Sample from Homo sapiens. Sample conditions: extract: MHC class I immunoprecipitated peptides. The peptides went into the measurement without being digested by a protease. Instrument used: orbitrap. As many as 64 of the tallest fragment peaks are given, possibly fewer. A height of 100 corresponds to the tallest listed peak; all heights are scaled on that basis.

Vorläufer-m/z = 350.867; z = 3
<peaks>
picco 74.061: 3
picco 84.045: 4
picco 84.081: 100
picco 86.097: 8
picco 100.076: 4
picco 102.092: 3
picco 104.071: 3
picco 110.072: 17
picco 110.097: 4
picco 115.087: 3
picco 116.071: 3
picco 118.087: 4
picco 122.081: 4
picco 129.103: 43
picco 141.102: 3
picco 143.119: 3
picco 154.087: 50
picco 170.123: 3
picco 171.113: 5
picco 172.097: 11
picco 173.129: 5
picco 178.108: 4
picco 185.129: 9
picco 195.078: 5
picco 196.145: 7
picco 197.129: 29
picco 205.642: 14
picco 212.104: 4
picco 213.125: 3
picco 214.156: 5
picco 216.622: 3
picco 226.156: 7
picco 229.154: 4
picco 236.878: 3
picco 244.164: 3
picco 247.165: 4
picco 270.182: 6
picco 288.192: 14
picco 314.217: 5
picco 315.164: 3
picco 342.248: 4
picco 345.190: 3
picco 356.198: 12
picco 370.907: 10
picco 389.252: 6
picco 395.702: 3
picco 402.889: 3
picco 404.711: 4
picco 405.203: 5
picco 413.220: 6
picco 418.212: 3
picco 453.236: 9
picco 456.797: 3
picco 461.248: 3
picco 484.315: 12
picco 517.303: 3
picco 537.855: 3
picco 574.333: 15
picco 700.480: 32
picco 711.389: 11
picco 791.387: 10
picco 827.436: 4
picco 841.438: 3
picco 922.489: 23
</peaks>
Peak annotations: 74.061 is immonium T, 84.045 is immonium Q-17, 84.081 is immonium K-17, 86.097 is immonium L/I, 110.072 is immonium H, 226.156 is b2, 345.190 is precursor-17^3, 356.198 is y6^2, 389.252 is y3, 404.711 is y7-17^2, 413.220 is y7^2, 453.236 is y8-17^2, 517.303 is y4, 574.333 is y5, 711.389 is y6, 922.489 is y8
Top candidate: KPNHGQTRL
Confidence: 99%
Cleavages seen: 6 of 8
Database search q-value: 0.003
From protein: Son of sevenless homolog 2 (SOS2, Q07890)
Location: 470-478
Species: Homo sapiens
Precursor neutral mass: 1049.579 Da
Residues whose order the peaks leave open: T7-L9